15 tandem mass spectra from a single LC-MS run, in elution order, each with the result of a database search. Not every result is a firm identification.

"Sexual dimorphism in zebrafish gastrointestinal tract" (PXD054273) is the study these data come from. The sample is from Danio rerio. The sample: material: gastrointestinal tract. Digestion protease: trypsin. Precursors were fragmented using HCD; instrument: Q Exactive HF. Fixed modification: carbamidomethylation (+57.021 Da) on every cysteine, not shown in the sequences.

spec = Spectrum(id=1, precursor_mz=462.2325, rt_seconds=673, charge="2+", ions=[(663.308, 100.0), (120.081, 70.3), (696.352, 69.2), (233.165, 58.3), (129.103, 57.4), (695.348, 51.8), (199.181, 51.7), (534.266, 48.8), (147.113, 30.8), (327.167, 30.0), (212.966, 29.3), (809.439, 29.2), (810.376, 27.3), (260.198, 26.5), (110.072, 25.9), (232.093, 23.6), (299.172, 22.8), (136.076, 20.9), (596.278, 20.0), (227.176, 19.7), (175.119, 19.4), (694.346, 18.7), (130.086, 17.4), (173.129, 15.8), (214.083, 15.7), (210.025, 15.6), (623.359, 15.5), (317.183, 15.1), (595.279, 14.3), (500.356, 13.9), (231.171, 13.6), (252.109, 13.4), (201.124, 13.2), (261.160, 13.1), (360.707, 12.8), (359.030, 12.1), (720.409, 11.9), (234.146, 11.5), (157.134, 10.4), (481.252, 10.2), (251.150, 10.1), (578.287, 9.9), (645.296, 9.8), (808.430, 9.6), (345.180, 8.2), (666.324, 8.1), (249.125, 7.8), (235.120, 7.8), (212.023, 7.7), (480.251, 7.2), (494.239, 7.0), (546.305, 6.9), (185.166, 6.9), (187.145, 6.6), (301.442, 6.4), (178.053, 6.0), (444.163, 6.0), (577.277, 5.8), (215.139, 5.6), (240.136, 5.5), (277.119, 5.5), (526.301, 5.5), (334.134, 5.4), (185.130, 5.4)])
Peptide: LFEGSSQR
Certainty: 80%
Peak identities:
  120.081 imm F
  175.119 y1
  214.083 internal GSS-H2O
  232.093 internal GSS
  233.165 a2
  261.160 b2
  645.296 y6-H2O
  663.308 y6
  810.376 y7
Apparently also in the isolation window: NHLETAPPHELK, 3+, precursor 462.58. Ions: y1 147.113, b2 252.109, y2 260.198, b4 494.239, y4 526.301, b6 666.324, y6 720.409

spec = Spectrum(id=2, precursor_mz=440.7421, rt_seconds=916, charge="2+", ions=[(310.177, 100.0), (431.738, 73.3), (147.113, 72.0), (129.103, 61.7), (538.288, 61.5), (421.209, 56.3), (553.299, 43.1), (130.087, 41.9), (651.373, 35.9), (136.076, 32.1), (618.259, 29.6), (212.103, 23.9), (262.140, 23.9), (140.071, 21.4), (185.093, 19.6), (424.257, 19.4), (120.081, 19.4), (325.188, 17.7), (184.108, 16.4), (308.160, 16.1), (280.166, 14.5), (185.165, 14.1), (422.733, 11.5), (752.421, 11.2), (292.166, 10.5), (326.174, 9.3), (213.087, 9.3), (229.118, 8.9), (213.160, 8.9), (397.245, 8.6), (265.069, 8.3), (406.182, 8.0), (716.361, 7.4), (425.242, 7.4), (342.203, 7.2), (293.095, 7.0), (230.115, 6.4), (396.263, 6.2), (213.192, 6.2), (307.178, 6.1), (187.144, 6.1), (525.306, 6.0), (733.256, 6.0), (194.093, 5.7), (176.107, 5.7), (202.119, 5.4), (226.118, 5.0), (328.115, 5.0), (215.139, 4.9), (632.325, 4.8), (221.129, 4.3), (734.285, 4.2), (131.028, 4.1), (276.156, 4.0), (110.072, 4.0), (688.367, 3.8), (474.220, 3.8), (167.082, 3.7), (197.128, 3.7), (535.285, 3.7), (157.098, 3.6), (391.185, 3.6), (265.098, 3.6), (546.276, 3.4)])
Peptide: QTLVEYK
Certainty: 95%
Monoisotopic mass: 879.4702 Da
Peak identities:
  129.103 y1-H2O
  130.087 y1-NH3
  136.076 imm Y
  147.113 y1
  185.165 internal LV-CO
  187.144 internal TL-CO
  197.128 internal TL-H2O
  202.119 a2
  212.103 b2-H2O
  213.087 b2-NH3
  213.160 internal LV
  215.139 internal TL
  229.118 internal VE
  230.115 b2
  292.166 y2-H2O
  310.177 y2
  325.188 b3-H2O
  326.174 b3-NH3
  342.203 internal LVE
  421.209 y3-H2O
  424.257 b4-H2O
  425.242 b4-NH3
  431.738 p-H2O++
  538.288 y4
  553.299 b5-H2O
  651.373 y5
  716.361 b6-H2O
  752.421 y6

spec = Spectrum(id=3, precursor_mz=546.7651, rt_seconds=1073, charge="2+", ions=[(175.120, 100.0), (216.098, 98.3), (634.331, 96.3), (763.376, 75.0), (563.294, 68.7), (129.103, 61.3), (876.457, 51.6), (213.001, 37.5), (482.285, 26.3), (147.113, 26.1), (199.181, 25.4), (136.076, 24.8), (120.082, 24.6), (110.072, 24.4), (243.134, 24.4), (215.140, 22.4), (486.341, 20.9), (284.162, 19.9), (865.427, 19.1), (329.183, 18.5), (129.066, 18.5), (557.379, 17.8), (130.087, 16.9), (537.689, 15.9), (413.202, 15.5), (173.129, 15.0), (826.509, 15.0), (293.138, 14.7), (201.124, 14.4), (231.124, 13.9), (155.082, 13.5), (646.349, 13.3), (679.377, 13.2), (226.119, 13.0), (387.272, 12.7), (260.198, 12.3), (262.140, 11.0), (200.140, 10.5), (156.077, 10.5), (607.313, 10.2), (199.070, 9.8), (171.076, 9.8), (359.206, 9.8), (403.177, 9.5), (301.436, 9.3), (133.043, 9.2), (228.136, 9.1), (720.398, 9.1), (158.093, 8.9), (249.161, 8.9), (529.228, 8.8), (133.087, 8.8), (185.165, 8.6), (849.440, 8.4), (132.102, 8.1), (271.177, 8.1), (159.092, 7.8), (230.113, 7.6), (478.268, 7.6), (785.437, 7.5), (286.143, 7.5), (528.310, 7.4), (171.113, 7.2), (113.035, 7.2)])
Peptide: NEELEAM[+15.9949]IK
Certainty: 90%
Monoisotopic mass: 1091.5169 Da
Peak identities:
  129.103 y1-H2O
  130.087 y1-NH3
  147.113 y1
  216.098 a2
  231.124 y4-NH3++
  260.198 y2
  478.268 y4
  607.313 y5
  720.398 y6
  785.437 y7-CH4SO
  849.440 y7

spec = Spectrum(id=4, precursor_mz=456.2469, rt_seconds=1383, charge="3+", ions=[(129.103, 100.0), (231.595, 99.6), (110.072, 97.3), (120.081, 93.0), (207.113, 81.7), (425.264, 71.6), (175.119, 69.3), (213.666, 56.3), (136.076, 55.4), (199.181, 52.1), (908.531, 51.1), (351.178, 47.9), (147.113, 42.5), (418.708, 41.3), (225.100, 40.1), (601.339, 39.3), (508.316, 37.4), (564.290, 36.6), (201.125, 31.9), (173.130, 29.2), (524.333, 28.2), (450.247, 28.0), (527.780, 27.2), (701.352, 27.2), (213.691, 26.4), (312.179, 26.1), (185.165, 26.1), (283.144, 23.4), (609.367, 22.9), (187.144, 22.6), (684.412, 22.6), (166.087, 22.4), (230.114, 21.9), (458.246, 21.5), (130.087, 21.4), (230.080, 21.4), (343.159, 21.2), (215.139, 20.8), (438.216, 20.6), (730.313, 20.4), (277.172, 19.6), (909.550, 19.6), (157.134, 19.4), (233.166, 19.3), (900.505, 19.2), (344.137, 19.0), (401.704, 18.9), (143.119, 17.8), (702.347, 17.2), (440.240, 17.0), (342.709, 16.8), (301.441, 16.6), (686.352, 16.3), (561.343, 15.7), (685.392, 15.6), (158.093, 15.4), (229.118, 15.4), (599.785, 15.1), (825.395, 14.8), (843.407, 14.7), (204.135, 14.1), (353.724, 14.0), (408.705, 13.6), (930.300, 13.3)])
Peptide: SFSHPSSLVLHR
Certainty: 80%
Peak identities:
  110.072 imm H
  120.081 imm F
  158.093 y1-NH3
  175.119 y1
  207.113 a2
  312.179 y2
  353.724 y6-H2O++
  425.264 y3
  450.247 p-H2O+++
  524.333 y4
  730.313 b7
  825.395 b8-H2O
  843.407 b8
  908.531 y8

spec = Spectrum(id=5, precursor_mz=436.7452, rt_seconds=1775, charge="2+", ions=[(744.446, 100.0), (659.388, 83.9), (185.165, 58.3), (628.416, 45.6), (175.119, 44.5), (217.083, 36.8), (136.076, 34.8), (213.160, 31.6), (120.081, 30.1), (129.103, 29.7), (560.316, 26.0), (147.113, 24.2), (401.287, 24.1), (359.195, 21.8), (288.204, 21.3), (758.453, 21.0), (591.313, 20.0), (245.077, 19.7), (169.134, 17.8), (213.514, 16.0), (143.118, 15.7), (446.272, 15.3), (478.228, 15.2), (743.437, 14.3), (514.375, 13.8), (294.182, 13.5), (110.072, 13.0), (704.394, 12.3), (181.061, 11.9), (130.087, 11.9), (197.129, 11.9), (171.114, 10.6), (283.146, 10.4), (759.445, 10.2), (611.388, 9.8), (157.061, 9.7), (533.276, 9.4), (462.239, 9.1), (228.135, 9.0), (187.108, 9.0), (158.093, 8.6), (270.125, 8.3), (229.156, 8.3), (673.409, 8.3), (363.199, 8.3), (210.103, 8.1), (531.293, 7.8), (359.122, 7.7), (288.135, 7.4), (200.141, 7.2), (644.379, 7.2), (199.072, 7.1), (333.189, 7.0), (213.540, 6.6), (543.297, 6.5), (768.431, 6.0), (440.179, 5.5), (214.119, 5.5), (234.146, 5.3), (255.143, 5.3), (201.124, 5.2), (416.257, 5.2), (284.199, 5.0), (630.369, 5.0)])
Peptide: DENLILR
Certainty: 85%
Monoisotopic mass: 871.4763 Da
Peak identities:
  158.093 y1-NH3
  175.119 y1
  217.083 a2
  245.077 b2
  288.204 y2
  359.122 b3
  401.287 y3
  514.375 y4
  611.388 y5-NH3
  628.416 y5

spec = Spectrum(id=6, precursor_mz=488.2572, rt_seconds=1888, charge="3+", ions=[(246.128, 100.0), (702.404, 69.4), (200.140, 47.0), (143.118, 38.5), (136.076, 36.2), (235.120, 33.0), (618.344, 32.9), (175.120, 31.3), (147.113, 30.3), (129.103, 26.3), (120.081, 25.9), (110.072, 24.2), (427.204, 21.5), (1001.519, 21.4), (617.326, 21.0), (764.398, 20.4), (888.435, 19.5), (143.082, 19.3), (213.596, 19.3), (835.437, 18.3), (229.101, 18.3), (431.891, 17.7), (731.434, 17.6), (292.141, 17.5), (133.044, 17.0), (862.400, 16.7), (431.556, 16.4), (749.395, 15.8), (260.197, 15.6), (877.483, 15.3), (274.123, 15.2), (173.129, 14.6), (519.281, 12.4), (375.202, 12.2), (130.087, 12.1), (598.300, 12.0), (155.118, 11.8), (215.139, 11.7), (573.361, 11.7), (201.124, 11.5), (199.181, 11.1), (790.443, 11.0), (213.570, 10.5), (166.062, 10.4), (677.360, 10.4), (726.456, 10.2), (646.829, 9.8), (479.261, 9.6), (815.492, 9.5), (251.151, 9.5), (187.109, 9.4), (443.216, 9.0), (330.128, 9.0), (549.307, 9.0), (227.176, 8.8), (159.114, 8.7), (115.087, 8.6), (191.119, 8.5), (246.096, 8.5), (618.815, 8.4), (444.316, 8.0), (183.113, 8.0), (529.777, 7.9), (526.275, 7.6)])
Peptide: unassigned

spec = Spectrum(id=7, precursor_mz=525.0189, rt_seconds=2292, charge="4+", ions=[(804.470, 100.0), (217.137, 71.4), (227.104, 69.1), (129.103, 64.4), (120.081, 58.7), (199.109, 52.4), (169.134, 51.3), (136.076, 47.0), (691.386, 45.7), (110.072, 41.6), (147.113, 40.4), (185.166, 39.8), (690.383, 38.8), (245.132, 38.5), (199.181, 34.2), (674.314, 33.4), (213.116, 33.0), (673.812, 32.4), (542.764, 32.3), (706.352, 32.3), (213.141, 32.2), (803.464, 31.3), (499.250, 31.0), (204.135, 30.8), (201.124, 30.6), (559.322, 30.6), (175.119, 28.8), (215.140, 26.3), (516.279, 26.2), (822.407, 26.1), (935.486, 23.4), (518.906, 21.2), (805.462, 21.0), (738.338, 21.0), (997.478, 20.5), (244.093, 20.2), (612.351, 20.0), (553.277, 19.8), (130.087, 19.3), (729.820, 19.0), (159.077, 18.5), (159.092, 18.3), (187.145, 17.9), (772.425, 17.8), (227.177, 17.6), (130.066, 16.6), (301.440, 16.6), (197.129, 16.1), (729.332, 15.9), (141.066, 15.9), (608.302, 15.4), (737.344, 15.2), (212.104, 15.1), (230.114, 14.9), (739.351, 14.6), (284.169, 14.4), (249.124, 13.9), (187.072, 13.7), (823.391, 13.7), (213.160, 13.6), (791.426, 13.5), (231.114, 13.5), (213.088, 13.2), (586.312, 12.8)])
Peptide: GIRVVPEFDSPGHTQSWGK
Certainty: 90%
Monoisotopic mass: 2096.0439 Da
Peak identities:
  110.072 imm H
  120.081 imm F
  129.103 y1-H2O
  130.087 y1-NH3
  147.113 y1
  159.092 imm W
  204.135 y2
  499.250 y9++
  542.764 y10++
  673.812 y12++
  674.314 y12++ 13C
  706.352 y6
  729.332 y13-H2O++
  729.820 y13-NH3++
  738.338 y13++
  997.478 y9

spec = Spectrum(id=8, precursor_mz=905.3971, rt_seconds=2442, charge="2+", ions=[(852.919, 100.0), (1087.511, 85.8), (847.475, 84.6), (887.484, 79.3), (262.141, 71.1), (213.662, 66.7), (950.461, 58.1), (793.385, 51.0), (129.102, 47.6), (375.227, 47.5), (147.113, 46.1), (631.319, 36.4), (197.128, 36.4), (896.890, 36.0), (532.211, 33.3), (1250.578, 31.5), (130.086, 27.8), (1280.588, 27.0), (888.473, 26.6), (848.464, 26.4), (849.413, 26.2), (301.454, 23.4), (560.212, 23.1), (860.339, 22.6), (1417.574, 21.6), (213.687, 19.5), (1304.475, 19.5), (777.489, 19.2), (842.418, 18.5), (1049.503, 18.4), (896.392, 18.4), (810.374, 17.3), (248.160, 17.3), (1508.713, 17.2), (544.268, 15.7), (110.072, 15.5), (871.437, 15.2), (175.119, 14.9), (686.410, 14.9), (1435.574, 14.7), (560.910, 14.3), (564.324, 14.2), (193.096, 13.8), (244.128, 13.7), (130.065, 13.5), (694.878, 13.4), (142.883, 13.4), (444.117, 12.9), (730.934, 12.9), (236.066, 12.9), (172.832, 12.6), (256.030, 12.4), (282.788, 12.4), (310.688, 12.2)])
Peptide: not identified

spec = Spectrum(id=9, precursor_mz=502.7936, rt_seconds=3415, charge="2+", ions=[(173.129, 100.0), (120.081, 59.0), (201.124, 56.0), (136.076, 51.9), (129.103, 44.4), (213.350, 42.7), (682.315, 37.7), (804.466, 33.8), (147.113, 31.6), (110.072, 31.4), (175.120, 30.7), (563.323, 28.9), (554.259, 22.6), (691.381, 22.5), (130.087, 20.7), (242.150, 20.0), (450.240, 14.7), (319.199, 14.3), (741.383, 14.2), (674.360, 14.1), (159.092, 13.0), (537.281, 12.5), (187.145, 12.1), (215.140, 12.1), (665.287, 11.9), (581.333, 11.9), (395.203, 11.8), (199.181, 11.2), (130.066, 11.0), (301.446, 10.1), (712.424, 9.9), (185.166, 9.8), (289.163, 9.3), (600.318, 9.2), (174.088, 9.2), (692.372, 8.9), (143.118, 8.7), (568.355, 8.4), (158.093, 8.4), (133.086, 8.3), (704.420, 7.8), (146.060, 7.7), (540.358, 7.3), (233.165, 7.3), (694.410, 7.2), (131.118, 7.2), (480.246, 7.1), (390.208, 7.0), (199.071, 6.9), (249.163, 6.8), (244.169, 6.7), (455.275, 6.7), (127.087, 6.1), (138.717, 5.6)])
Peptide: SLLQIMATK
Certainty: 98%
Monoisotopic mass: 1003.5736 Da
Peak identities:
  129.103 y1-H2O
  130.087 y1-NH3
  147.113 y1
  173.129 a2
  201.124 b2
  319.199 y3
  450.240 y4
  563.323 y5
  674.360 y6-NH3
  691.381 y6
  804.466 y7

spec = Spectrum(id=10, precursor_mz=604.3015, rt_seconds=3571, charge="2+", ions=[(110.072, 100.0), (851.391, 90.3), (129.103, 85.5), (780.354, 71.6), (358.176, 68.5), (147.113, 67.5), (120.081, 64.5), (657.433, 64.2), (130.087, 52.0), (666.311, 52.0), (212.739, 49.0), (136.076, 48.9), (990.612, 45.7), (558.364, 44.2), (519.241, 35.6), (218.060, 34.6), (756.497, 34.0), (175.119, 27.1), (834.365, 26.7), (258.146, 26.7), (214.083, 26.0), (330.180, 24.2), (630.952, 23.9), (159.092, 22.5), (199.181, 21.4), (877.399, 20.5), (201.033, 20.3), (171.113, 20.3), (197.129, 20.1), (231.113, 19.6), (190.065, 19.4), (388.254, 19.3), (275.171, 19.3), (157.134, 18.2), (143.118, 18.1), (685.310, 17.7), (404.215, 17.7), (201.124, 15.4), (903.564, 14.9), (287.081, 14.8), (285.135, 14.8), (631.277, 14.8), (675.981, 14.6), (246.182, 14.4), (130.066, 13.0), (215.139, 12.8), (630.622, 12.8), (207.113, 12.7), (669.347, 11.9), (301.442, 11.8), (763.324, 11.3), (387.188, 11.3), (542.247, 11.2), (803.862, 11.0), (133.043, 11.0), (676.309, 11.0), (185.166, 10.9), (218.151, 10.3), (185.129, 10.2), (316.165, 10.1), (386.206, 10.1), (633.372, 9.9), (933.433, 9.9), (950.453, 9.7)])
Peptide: unidentified
Several fragments fit a peptide of similar m/z: GCSFVVGLIQK, 2+, precursor 604.33. Ions: y1 147.113, b2 218.060, y2 275.171, y3 388.254, y5 558.364, y6 657.433, y7 756.497, y8 903.564

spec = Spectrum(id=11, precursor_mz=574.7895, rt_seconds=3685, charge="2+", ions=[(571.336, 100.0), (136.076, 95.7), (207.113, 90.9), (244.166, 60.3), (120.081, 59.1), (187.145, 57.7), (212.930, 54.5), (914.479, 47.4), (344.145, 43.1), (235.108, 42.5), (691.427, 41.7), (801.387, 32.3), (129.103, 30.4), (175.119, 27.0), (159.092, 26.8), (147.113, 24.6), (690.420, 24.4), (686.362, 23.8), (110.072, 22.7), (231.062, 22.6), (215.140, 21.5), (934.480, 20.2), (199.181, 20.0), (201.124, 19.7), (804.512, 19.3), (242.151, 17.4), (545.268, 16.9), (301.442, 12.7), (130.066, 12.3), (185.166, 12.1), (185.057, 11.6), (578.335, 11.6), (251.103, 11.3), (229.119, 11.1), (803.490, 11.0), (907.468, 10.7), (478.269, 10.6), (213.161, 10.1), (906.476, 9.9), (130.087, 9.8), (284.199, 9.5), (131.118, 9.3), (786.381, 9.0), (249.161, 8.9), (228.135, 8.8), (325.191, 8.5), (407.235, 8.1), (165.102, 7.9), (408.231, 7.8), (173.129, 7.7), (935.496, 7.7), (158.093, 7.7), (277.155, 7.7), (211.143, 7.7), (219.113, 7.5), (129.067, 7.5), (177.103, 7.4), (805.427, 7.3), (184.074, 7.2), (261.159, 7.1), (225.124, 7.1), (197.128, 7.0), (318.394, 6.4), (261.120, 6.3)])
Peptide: AYLDDPIWR
Certainty: 85%
Monoisotopic mass: 1147.5662 Da
Peak identities:
  136.076 imm Y
  158.093 y1-NH3
  159.092 imm W
  175.119 y1
  207.113 a2
  235.108 b2
  344.145 internal LDD
  571.336 y4
  686.362 y5
  801.387 y6
  914.479 y7

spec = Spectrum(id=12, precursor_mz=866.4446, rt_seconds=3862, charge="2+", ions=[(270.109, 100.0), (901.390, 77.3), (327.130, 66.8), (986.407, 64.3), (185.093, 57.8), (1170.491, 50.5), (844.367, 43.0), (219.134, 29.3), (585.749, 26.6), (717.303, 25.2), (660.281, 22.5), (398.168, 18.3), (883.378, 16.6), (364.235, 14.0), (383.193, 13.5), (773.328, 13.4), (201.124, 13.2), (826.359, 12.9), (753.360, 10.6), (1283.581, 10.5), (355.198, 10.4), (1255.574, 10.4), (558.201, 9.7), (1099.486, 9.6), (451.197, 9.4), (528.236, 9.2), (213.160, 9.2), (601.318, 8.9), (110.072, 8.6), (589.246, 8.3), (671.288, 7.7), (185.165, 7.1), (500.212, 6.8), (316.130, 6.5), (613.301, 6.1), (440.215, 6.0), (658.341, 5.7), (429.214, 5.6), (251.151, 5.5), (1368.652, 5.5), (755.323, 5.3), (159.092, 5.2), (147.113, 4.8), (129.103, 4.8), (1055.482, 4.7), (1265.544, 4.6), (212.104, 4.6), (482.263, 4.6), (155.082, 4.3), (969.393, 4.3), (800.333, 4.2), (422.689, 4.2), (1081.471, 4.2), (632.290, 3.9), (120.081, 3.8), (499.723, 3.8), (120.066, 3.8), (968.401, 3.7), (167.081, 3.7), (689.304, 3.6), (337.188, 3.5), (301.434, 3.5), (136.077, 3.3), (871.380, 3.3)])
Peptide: no confident match

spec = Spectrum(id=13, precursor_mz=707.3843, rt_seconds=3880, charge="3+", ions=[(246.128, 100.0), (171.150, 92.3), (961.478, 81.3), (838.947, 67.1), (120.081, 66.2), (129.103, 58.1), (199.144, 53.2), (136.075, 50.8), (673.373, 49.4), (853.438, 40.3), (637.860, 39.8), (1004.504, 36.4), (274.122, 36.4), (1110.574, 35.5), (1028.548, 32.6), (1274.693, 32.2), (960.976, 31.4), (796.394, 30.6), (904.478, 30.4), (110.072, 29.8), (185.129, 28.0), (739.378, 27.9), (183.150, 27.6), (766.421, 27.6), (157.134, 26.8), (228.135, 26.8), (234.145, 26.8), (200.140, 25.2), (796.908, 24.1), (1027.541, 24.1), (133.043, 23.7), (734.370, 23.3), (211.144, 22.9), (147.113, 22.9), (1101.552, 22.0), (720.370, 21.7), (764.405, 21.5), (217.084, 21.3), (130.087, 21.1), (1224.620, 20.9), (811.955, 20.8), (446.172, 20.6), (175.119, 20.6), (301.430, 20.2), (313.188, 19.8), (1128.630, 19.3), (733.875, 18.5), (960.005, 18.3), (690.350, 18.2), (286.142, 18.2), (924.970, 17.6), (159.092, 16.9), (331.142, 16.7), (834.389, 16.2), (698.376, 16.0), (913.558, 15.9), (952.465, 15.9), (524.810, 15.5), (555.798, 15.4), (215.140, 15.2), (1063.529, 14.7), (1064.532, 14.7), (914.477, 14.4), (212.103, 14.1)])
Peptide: LAQGEYIAPEKIENIYIR
Certainty: 60%
Peak identities:
  136.075 imm Y
  157.134 a2
  175.119 y1
  185.129 b2
  313.188 b3
  524.810 y8++
  637.860 y10++
  673.373 y11++
  904.478 y15++
  960.005 y16-NH3++
  1274.693 y10

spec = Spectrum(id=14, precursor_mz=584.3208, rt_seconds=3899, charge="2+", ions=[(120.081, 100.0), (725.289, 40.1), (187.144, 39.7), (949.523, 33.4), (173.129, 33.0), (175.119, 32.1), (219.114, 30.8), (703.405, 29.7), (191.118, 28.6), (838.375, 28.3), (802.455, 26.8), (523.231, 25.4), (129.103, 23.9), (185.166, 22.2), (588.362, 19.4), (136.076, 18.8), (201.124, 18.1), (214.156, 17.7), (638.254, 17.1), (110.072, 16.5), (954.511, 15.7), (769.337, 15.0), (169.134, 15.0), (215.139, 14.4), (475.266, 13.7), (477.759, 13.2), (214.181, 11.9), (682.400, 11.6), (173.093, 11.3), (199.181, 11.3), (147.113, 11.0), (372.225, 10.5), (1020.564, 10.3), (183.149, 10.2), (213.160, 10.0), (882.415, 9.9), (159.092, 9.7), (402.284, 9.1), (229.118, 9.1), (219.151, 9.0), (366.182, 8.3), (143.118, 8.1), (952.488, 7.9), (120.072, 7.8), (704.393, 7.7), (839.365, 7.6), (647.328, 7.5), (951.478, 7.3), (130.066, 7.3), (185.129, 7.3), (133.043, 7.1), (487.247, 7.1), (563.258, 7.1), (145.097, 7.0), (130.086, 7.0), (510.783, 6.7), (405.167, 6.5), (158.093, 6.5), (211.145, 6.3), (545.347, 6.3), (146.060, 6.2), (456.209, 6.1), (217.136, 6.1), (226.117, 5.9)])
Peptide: FAFVDWVKR
Certainty: 85%
Monoisotopic mass: 1166.6237 Da
Peak identities:
  120.081 imm F
  158.093 y1-NH3
  159.092 imm W
  175.119 y1
  191.118 a2
  219.114 b2
  366.182 b3
  402.284 y3
  475.266 y7++
  510.783 y8++
  588.362 y4
  802.455 y6
  949.523 y7
  1020.564 y8

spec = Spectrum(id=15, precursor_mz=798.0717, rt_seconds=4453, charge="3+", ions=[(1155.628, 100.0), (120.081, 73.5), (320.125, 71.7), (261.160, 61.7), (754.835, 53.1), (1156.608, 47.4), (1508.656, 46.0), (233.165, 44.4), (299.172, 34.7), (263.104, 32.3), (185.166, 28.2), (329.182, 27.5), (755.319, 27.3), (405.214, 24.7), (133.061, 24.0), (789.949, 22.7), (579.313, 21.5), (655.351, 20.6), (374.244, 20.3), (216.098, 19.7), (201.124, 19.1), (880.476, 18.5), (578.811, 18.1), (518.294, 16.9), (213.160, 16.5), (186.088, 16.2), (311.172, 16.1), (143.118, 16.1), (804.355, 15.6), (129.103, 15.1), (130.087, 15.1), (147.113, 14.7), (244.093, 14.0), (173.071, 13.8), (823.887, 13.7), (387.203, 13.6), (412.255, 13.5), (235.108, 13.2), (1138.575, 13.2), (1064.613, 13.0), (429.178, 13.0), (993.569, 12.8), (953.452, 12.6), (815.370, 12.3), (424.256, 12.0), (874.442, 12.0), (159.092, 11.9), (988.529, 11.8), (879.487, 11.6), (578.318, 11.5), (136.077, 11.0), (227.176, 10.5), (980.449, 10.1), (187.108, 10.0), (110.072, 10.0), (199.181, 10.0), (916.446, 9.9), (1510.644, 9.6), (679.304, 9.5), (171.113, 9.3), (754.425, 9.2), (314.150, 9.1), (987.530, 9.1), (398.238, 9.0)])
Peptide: FIILGQIVPCFTHETDTCLK
Certainty: 90%
Monoisotopic mass: 2391.1967 Da
Peak identities:
  110.072 imm H
  120.081 imm F
  129.103 y1-H2O
  130.087 y1-NH3
  147.113 y1
  233.165 a2
  261.160 b2
  299.172 internal LGQ
  374.244 b3
  398.238 internal GQIV
  412.255 internal ILGQ
  754.835 y12++
  804.355 y13++
  953.452 y16++
  1508.656 y12